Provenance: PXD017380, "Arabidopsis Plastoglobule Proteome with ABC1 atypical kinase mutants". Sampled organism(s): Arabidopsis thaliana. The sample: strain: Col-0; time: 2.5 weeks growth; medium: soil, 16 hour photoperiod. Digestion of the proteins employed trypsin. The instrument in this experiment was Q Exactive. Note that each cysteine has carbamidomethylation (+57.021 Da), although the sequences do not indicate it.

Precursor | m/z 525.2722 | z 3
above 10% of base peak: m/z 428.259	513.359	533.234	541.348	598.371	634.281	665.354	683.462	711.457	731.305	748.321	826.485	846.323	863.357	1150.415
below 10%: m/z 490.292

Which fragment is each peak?
b6+ = 598.371 | b4+ = 428.259 | y5+ = 634.281 | y7-NH3+ = 846.323 | b5+ = 541.348 | y7+ = 863.357 | b7+ = 711.457 | y4+ = 533.234 | b8+ = 826.485 | y6+ = 748.321 | a7+ = 683.462 | y6-NH3+ = 731.305

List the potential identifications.
RLASIGLDNTEDNR
Confidence in the match: firm